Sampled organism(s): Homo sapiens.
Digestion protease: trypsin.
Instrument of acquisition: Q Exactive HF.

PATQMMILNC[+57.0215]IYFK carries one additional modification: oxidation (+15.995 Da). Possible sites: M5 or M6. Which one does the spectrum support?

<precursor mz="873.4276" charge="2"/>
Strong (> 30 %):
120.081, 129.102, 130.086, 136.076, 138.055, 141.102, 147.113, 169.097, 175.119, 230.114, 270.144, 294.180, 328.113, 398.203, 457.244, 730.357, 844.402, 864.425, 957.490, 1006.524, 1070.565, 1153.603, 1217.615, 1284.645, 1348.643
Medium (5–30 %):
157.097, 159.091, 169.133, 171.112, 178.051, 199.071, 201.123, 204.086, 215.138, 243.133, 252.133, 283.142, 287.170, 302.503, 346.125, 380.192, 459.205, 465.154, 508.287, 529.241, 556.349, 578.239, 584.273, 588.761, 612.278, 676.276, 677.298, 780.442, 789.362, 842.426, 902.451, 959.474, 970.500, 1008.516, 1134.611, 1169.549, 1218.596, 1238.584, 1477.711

The observation of b5 at 529.241 and y9 at 1217.615 is consistent with M6 and inconsistent with M5. Localized to M6: PATQMM[+15.9949]ILNC[+57.0215]IYFK.

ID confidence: 99%
Ions assigned:
| m/z | ion |
|---|---|
| 120.081 | Imm-F |
| 136.076 | Imm-Y |
| 129.102 | y1-H2O |
| 169.097 | b2 |
| 957.490 | y7 |
| 844.402 | y6 |
| 457.244 | y3 |
| 294.180 | y2 |
| 147.113 | y1 |
| 1153.603 | y9-CH4SO |
| 141.102 | a2 |
| 1070.565 | y8 |
| 1284.645 | y10-CH4SO |
| 1348.643 | y10 |
| 270.144 | b3 |
| 864.425 | precursor-H2O++ |
| 1217.615 | y9 |
| 398.203 | b4 |
| 730.357 | y5 |
| 230.114 | int TQ |
| 130.086 | y1-NH3 |
| 789.362 | b7 |
| 380.192 | b4-H2O |
| 676.276 | b6 |
| 529.241 | b5 |
| 252.133 | b3-H2O |
| 902.451 | b8 |
| 612.278 | b6-CH4SO |